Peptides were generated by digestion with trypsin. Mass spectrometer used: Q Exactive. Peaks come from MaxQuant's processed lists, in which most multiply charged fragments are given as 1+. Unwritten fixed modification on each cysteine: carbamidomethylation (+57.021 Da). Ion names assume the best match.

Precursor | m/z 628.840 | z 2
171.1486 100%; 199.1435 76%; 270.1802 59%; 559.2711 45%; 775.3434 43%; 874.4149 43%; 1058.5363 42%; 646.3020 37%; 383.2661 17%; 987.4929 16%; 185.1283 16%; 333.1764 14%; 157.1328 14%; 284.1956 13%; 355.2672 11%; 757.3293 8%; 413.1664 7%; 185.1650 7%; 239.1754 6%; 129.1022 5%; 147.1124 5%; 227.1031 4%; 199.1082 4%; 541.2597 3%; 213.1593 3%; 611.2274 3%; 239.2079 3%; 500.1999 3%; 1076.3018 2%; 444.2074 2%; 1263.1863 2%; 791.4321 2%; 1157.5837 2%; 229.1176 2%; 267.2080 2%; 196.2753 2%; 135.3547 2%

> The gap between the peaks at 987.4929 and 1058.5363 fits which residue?
The observed gap, 71.0434, agrees with the residue mass of alanine (A), 71.0371.

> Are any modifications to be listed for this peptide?
None to report.

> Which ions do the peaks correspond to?
129.10	y1-H2O
147.11	y1
157.13	int AL-CO
171.15	a2
185.13	int AL
185.17	int LV-CO
199.11	int PE-CO
199.14	b2
213.16	int LV
227.10	int PE
229.12	int VE
270.18	b3
284.20	int VAL
333.18	y3
355.27	a4
383.27	b4
413.17	int PEGE
444.21	y4-H2O
541.26	y5-H2O
559.27	y5
646.30	y6
757.33	y7-H2O
775.34	y7
874.41	y8
987.49	y9
1058.54	y10

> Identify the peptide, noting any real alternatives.
  VVALVESPEGEK	near certain

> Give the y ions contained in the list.
y1, y3, y5, y6, y7, y8, y9 and y10.

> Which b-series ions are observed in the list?
b2, b3 and b4.

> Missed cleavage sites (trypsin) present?
There are none.

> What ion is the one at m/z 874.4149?
m/z 874.4149: y8, the last 8 residues (VESPEGEK), charge 1+.